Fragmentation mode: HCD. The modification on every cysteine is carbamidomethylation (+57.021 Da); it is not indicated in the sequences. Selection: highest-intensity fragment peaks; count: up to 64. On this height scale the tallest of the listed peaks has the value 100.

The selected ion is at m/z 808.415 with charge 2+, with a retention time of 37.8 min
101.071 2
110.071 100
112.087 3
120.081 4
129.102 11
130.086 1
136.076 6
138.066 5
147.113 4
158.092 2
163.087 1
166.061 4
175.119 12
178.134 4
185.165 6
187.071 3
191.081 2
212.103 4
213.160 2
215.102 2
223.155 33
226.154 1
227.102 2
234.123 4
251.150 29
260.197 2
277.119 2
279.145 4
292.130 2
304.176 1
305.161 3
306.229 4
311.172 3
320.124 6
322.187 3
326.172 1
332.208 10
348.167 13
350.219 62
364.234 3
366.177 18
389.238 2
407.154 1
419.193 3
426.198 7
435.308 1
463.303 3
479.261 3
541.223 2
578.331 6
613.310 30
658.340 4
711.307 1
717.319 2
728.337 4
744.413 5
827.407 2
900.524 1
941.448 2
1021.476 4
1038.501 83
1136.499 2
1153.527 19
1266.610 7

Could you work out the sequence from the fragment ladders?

At charge 2+, a precursor m/z of 808.415 gives a neutral mass of 1614.815 Da.

The y series is read from the C-terminus and starts from water plus a proton (19.018):
y1 175.119: +156.101 = R
y2 322.187: +147.068 = F
y4 613.310: +291.123 = possibly Q + Y
y5 728.337: +115.027 = D
y6 827.407: +99.070 = V
y7 941.448: +114.041 = N
y8 1038.501: +97.053 = P
y9 1153.527: +115.026 = D
y10 1266.610: +113.083 = L/I
Remaining mass between the last y ion and MH+: 349.21 = a gap, not read here

b ions, from the N-terminus, starting at a proton (1.007):
b2 213.160: +212.153 = possibly L/I + V
b3 350.219: +137.059 = H
b4 463.303: +113.084 = L/I
b5 578.331: +115.028 = D

What the steps support is {212.153}HLDPNVD{291.123}FR; they leave the rest open. Any L could be I.

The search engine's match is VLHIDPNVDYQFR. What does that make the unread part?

VL weighs 212.152, for the gap of 212.153.
YQ weighs 291.122, for the gap of 291.123.
Calculated mass 1614.815 Da; observed 1614.815 Da.

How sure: very strong, 99%
Fragment ions:
| m/z | ion |
|---|---|
| 175.119 | y1+ +R |
| 322.187 | y2+ +F |
| 613.310 | y4+ +YQ |
| 728.337 | y5+ +D |
| 827.407 | y6+ +V |
| 941.448 | y7+ +N |
| 1038.501 | y8+ +P |
| 1153.527 | y9+ +D |
| 1266.610 | y10+ +I |
| 213.160 | b2+ +VL |
| 350.219 | b3+ +H |
| 463.303 | b4+ +I |
| 578.331 | b5+ +D |
| 158.092 | y1-NH3+ |
| 304.176 | y2-H2O+ |
| 305.161 | y2-NH3+ |
| 711.307 | y5-NH3+ |
| 1021.476 | y8-NH3+ |
| 1136.499 | y9-NH3+ |
| 332.208 | b3-H2O+ |
| 185.165 | a2+ |
| 435.308 | a4+ |
| 212.103 | int PN |
| 215.102 | int VD |
| 223.155 | int LH-CO |
| 251.150 | int LH |
| 292.130 | int YQ |
| 311.172 | int PNV |
| 326.172 | int IDP |
| 364.234 | int LHI |
| 366.177 | int HID |
| 407.154 | int DYQ |
| 426.198 | int DPNV |
| 479.261 | int LHID |
| 717.319 | int PNVDYQ |
| 101.071 | imm. Q |
| 110.071 | imm. H |
| 112.087 | imm. R-NH3 |
| 120.081 | imm. F |
| 136.076 | imm. Y |